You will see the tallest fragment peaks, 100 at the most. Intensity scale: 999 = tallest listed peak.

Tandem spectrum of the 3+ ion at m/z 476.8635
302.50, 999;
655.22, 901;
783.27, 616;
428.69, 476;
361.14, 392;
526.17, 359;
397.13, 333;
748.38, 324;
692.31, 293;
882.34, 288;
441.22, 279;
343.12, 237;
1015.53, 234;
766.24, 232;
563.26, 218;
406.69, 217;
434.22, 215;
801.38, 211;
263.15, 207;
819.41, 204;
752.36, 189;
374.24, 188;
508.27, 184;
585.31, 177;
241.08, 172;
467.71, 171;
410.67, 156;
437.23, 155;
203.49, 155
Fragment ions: 397.13 [y2 +C(cys)R], 526.17 [y3 +E], 655.22 [y4 +E], 783.27 [y5 +Q], 882.34 [y6 +V], 766.24 [y5-17], 361.14 [int SGTD]
Match: SVSGTDVQEEC(cys)R - 0.40
Observed mass: 1427.569 Da

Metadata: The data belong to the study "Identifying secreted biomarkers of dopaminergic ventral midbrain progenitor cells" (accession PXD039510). The sample derives from Homo sapiens. Sample details: method: label-free LC-MS/MS, Q Exactive HF-X. Digest: trypsin. Ion dissociation was performed by HCD.